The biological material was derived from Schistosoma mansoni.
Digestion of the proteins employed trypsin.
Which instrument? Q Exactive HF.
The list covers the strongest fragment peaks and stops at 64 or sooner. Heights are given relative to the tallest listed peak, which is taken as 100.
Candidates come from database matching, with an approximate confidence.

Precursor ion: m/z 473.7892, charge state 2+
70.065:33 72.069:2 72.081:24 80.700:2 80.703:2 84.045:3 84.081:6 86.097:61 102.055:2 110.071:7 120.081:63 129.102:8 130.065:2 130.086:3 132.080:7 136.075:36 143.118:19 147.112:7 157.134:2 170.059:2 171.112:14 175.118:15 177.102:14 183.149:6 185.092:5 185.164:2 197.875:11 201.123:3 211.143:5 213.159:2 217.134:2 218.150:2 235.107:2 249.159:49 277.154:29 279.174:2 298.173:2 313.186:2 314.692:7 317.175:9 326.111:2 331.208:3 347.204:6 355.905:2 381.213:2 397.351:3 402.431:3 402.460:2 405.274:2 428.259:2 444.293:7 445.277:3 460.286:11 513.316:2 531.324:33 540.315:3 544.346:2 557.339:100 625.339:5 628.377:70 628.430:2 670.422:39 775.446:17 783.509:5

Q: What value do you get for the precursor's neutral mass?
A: Neutral mass = 2 × (m/z − 1.00728) = 945.564 Da.

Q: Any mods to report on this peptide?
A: No.

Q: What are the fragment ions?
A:
* 175.118 = y1 +R
* 347.204 = y3 +AT
* 460.286 = y4 +L
* 557.339 = y5 +P
* 279.174 = y5++
* 670.422 = y6 +L
* 783.509 = y7 +L
* 277.154 = b2 +YL
* 540.315 = y5-NH3
* 249.159 = a2
* 183.149 = LP-CO internal
* 211.143 = LP internal
* 70.065 = imm(P)
* 86.097 = imm(L/I)
* 136.075 = imm(Y)

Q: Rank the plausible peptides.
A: YLLPLATR
Confidence: 99%
Could also be: none in contention

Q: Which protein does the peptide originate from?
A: Lon protease homolog, mitochondrial (A0A5K4ELM8), residues 749 to 756 (not unique: other genes encoding it, 1).

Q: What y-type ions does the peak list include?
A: y1, y3, y4, y5, y6 and y7.

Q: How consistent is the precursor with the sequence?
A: The theoretical value, m/z 473.7897, yields a relative error of -1.0 ppm.